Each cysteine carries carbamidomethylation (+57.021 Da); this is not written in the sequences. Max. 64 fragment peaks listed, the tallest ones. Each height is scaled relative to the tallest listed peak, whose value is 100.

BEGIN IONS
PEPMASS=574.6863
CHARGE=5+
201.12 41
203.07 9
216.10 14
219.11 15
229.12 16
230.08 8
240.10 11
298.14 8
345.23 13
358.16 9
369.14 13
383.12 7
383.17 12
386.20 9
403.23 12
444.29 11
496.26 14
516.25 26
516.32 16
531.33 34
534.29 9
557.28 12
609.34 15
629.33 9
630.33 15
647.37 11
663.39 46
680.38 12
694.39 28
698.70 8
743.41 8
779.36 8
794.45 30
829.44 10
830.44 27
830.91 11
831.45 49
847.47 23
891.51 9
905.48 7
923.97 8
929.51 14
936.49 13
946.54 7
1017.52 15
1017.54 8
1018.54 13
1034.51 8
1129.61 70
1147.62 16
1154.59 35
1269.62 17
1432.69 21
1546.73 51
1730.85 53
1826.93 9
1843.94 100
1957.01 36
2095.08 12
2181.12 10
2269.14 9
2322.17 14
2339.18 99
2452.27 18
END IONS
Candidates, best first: {"TNDSIASSHILALNYDHWHYSVVAR": 0.99}
Monoisotopic mass: 2868.3943 Da; Precursor mass error: +0.3 ppm; Intensity explained: 56%; Bonds covered: 18 of 24; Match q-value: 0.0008; Neutral mass: 2868.395 Da; Order not fixed by the main ion series: T1-N2, D3-S4, A6-S7, A12-L13, V23-R25
Assigned peaks: 345.23 -> y3, 444.29 -> y4, 531.33 -> y5, 694.39 -> y6, 831.45 -> y7, 1017.52 -> y8, 1154.59 -> y9, 1269.62 -> y10, 1432.69 -> y11, 1546.73 -> y12, 516.25 -> y12+++, 1730.85 -> y14, 1843.94 -> y15, 1957.01 -> y16, 698.70 -> y17+++, 2181.12 -> y18, 2339.18 -> y20, 2452.27 -> y21, 216.10 -> b2, 1826.93 -> y15-NH3, 2322.17 -> y20-NH3, 201.12 -> internal-SI, 203.07 -> internal-DS, 230.08 -> internal-ND, 383.17 -> internal-ASSH

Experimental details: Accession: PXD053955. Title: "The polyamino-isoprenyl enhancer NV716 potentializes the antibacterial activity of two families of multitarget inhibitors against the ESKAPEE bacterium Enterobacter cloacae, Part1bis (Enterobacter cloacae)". The material is from Enterobacter cloacae. Experimental condition: strain: ATCC 23355; material: cell lysate; extract: streptavidin enrichment of click-labelled proteins. The protein sample was treated with trypsin for digestion. Mass spectrometer: Q Exactive Plus. Note that fragments of known charge are reported as if singly charged.